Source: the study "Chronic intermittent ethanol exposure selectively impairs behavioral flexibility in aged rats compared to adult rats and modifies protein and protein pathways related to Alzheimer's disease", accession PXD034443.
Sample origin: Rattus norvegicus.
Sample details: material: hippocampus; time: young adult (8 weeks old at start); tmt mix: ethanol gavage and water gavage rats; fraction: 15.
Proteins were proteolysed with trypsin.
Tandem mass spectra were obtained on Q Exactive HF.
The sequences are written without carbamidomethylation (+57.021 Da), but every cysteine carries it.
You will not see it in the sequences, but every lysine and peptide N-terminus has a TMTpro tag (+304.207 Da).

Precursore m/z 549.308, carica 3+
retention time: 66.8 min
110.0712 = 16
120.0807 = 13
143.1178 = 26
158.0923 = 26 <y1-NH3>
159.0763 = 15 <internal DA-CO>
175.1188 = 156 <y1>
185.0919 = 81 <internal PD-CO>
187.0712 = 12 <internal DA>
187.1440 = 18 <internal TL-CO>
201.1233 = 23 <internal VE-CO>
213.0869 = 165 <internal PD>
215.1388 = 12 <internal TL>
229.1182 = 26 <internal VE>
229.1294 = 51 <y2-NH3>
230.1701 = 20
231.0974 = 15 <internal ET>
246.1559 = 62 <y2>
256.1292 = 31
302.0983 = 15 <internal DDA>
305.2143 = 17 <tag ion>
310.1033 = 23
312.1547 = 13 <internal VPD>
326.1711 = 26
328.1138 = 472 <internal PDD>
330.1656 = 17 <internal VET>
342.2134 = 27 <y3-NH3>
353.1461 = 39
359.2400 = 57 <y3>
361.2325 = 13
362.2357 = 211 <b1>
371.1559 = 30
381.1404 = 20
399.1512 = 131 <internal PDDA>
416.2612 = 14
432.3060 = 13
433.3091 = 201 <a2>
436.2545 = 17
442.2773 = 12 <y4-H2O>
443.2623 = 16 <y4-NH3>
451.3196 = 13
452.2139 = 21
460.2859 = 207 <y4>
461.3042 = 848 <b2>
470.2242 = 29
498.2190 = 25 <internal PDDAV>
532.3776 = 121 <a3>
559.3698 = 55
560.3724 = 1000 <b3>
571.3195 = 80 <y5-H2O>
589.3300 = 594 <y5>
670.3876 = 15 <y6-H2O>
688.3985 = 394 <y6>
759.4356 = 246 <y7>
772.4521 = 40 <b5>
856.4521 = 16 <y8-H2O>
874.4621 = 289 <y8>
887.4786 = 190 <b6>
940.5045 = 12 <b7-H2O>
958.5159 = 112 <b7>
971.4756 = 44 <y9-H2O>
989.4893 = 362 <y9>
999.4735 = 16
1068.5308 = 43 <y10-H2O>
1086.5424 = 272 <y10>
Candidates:
1) GVVPDDAVETLAR | firm
Modified residues: only the fixed ones
Elemental formula: C65[13C]7H121N17[15N]2O24
Calculated mass: 1644.9007 Da
Backbone bonds with an ion: 12 of 12
Protein match: Calpastatin (Cast, P27321)